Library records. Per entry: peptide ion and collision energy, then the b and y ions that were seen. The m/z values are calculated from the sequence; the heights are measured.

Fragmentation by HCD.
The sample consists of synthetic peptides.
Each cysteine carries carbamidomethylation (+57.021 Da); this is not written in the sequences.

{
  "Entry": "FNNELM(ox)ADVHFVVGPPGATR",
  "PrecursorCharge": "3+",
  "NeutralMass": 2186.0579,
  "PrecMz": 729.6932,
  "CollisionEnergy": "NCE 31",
  "moz": [175.1190,262.1186,299.6690,376.1616,501.2780,505.2041,569.3118,598.3307,618.8460,655.3522,711.8781,754.4206,785.3958,841.9378,853.4890,892.4272,906.4591,963.4805,1000.5574,1137.6163,1236.6848,1422.7488],
  "i": [0.13,0.38,0.06,0.05,0.11,0.04,0.15,0.44,0.06,1.00,0.16,0.83,0.35,0.29,0.52,0.04,0.12,0.25,0.59,0.36,0.11,0.05],
  "annotation": ["y(1)","b(2)","y(6)^2+","b(3)","y(5)","b(4)","y(11)^2+","y(6)","y(12)^2+","y(7)","y(14)^2+","y(8)","y(15)^2+","y(16)^2+","y(9)","b(16)^2+","y(17)^2+","y(18)^2+","y(10)","y(11)","y(12)","y(14)"]
}

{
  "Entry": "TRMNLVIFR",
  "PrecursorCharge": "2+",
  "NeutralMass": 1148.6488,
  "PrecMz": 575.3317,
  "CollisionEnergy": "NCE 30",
  "moz": [175.1190,258.1561,322.1874,358.1996,435.2714,503.2395,524.8079,534.3398,616.3235,647.4239,715.3920,761.4669,828.4760,892.5073,975.5444],
  "i": [0.89,0.23,0.13,0.05,0.21,0.05,0.15,0.19,0.20,0.15,0.50,0.33,0.66,1.00,0.62],
  "annotation": ["y(1)","b(2)","y(2)","b(6)^2+","y(3)","b(4)","y(8)^2+","y(4)","b(5)","y(5)","b(6)","y(6)","b(7)","y(7)","b(8)"]
}

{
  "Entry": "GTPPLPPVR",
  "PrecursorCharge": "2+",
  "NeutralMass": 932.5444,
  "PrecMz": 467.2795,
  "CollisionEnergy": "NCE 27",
  "moz": [159.0764,339.7185,388.2449,468.2929,581.3770,678.4297,775.4825],
  "i": [0.01,0.06,1.00,0.06,0.02,0.11,0.03],
  "annotation": ["b(2)","y(6)^2+","y(7)^2+","y(4)","y(5)","y(6)","y(7)"]
}

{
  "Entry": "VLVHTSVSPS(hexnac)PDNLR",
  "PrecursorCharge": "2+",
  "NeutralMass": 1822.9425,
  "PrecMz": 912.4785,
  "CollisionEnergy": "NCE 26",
  "moz": [213.1598,402.2459,449.2871,550.3348,614.3256,736.4352,756.8681,806.4023,823.4672,904.4371,1001.4898,1088.5219,1187.5902,1274.6223,1375.6699],
  "i": [0.12,0.15,0.48,0.64,0.11,0.50,1.00,0.11,0.40,0.13,0.69,1.00,0.21,0.67,0.53],
  "annotation": ["b(2)","y(3)","b(4)","b(5)","y(5)","b(7)","y(12)^2+","y(13)^2+","b(8)","y(6)","y(7)","y(8)","y(9)","y(10)","y(11)"]
}

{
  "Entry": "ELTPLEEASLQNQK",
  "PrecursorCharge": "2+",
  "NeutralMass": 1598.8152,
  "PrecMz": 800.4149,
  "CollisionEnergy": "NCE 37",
  "moz": [147.1128,243.1339,389.2143,517.2729,628.8277,630.3569,717.3890,788.4261,917.4687,1046.5112,1159.5953,1256.6481],
  "i": [0.47,1.00,0.85,0.32,0.22,0.25,0.42,0.77,0.61,0.92,0.27,0.53],
  "annotation": ["y(1)","b(2)","y(3)","y(4)","y(11)^2+","y(5)","y(6)","y(7)","y(8)","y(9)","y(10)","y(11)"]
}

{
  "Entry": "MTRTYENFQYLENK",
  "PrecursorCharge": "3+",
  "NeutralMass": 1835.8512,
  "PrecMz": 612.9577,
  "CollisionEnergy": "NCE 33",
  "moz": [147.1128,233.0954,252.1448,261.1557,333.6765,389.1966,390.1983,391.6787,448.7002,471.2400,490.2442,503.2824,522.2344,586.2637,653.3076,666.3457,667.7953,782.3502,794.4043,853.4127,896.3931,941.4727,1043.4615,1055.5156,1171.5200,1334.5834],
  "i": [0.15,0.06,0.02,0.55,0.03,0.13,0.31,0.07,0.11,0.02,0.08,0.51,0.23,0.02,0.23,1.00,0.03,0.53,0.26,0.06,1.00,0.09,0.21,0.03,0.11,0.02],
  "annotation": ["y(1)","b(2)","y(4)^2+","y(2)","y(5)^2+","b(3)","y(3)","b(6)^2+","b(7)^2+","y(7)^2+","b(4)","y(4)","b(8)^2+","b(9)^2+","b(5)","y(5)","b(10)^2+","b(6)","y(6)","y(13)^2+","b(7)","y(7)","b(8)","y(8)","b(9)","b(10)"]
}

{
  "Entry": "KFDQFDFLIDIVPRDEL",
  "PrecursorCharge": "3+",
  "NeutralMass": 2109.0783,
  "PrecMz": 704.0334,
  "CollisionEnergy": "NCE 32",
  "moz": [132.1019,315.1663,364.7005,464.7136,519.2562,521.2556,532.2725,629.3253,666.3246,728.3937,781.3515,841.4778,925.4778,928.4199,956.5048,1041.5040,1069.5887,1154.5880,1269.6150],
  "i": [0.02,0.05,0.03,0.02,0.03,0.03,0.03,1.00,0.05,0.39,0.17,0.26,0.02,0.36,0.50,0.28,0.12,0.04,0.14],
  "annotation": ["y(1)","y(5)^2+","y(6)^2+","b(7)^2+","b(4)","b(8)^2+","y(4)","y(5)","b(5)","y(6)","b(6)","y(7)","b(15)^2+","b(7)","y(8)","b(8)","y(9)","b(9)","b(10)"]
}

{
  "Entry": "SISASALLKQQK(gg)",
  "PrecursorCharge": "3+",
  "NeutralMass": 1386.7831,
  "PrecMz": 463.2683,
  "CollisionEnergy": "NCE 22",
  "moz": [131.0815,201.1234,261.1557,288.1554,389.2143,436.2660,471.7902,515.3062,517.2729,550.8248,594.3408,645.3679,650.8828,758.4519,871.5359,942.5731,1029.6051],
  "i": [0.01,0.21,0.09,0.02,0.02,0.02,0.03,0.12,0.02,0.06,1.00,0.12,0.01,0.13,0.06,0.02,0.02],
  "annotation": ["y(1)^2+","b(2)","y(1)","b(3)","y(2)","b(9)^2+","y(7)^2+","y(8)^2+","y(3)","y(9)^2+","y(10)^2+","y(4)","y(11)^2+","y(5)","y(6)","y(7)","y(8)"]
}

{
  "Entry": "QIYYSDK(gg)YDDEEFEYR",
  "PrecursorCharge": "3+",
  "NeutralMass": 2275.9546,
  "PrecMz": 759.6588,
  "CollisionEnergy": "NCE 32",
  "moz": [175.1190,242.1499,307.6503,338.1823,405.2133,467.2249,568.2766,614.2933,743.3359,754.3204,770.3356,811.8339,855.3499,872.3785,936.8816,970.3970,987.4054,1018.4133,1102.4324,1265.4957,1507.6335,1622.6605,1709.6925],
  "i": [0.26,0.26,0.02,0.79,0.08,0.36,0.01,0.81,0.65,0.14,0.07,0.04,0.11,0.52,0.05,0.03,0.59,0.02,1.00,0.73,0.06,0.04,0.07],
  "annotation": ["y(1)","b(2)","y(4)^2+","y(2)","b(3)","y(3)","b(4)","y(4)","y(5)","y(10)^2+","b(6)","y(11)^2+","y(12)^2+","y(6)","y(13)^2+","b(14)^2+","y(7)","y(14)^2+","y(8)","y(9)","y(10)","y(11)","y(12)"]
}

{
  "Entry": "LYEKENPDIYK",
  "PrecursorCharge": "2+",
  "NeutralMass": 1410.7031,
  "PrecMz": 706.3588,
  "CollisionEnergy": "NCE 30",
  "moz": [147.1128,277.1547,310.1761,406.1973,423.2602,503.7638,538.2871,568.2852,635.3399,649.8168,663.3348,777.3777,989.4575,1006.5204,1102.5415,1135.5630,1265.6049,1298.6263],
  "i": [0.27,0.51,0.40,0.10,0.18,0.16,0.05,0.22,1.00,0.64,0.05,0.17,0.13,0.60,0.09,0.83,0.04,0.14],
  "annotation": ["y(1)","b(2)","y(2)","b(3)","y(3)","y(8)^2+","y(4)","y(9)^2+","y(5)","y(10)^2+","b(5)","b(6)","b(8)","y(8)","b(9)","y(9)","b(10)","y(10)"]
}